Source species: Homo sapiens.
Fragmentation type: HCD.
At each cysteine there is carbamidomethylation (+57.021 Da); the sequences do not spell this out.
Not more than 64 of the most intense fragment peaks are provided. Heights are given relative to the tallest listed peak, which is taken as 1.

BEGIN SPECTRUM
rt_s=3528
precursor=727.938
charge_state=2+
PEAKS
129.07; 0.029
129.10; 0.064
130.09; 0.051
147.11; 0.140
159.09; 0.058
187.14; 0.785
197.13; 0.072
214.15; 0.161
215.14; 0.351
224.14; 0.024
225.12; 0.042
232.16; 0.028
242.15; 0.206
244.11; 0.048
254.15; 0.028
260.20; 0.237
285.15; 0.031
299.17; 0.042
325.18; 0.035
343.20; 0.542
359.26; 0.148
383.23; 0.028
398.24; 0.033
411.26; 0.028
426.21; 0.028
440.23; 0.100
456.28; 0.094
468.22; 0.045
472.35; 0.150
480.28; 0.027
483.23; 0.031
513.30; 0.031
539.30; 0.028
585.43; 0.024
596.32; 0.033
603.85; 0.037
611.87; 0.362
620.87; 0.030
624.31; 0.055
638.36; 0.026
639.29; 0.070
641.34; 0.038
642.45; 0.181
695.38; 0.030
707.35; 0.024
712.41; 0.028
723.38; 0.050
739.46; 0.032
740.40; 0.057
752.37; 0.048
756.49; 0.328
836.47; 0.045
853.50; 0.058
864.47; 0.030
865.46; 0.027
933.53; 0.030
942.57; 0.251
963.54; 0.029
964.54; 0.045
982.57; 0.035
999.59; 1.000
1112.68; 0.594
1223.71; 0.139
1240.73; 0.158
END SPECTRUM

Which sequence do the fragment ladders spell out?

The 2+ precursor at m/z 727.938 corresponds to a neutral mass of 1453.861 Da.

In the y series, reading runs from the C-terminus and begins at water plus a proton (19.018):
y1 147.11: +128.09 = K
y2 260.20: +113.09 = L/I
y3 359.26: +99.06 = V
y4 472.35: +113.09 = L/I
y5 585.43: +113.08 = L/I
y6 642.45: +57.02 = G
y7 756.49: +114.04 = N
y8 942.57: +186.08 = W
y9 999.59: +57.02 = G
y10 1112.68: +113.09 = L/I
y11 1240.73: +128.05 = Q
What is left from the last y ion to MH+: 214.14 = a gap that may be L/I + T (this step gives no order)

b ions: N-terminus first, starting mass one proton (1.007):
b2 215.14: +214.13 = a gap that may be L/I + T (this step gives no order)
b3 343.20: +128.06 = Q
b4 456.28: +113.08 = L/I
b5 513.30: +57.02 = G

Sequence with mass gaps: [214.13 Da]QLGWNGLLVLK. L = Leu or Ile.

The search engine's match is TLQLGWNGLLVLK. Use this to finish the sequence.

214.13: TL, 214.132 by calculation
Total: 1453.866 Da calculated, 1453.861 Da from the precursor.

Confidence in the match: high
Identified fragments: y1-H2O+ 129.10; y1-NH3+ 130.09; y1+ 147.11; imm W 159.09; a2+ 187.14; b2-H2O+ 197.13; int LQ-CO 214.15; b2+ 215.14; int LQ 242.15; int GW 244.11; y2+ 260.20; int NGL 285.15; int QLG 299.17; b3-H2O+ 325.18; b3+ 343.20; y3+ 359.26; int NGLL 398.24; b4+ 456.28; y4+ 472.35; b5+ 513.30; y5+ 585.43; y11++ 620.87; y6+ 642.45; y7-NH3+ 739.46; y7+ 756.49; y8+ 942.57; y9-NH3+ 982.57; y9+ 999.59; y10+ 1112.68; y11-NH3+ 1223.71; y11+ 1240.73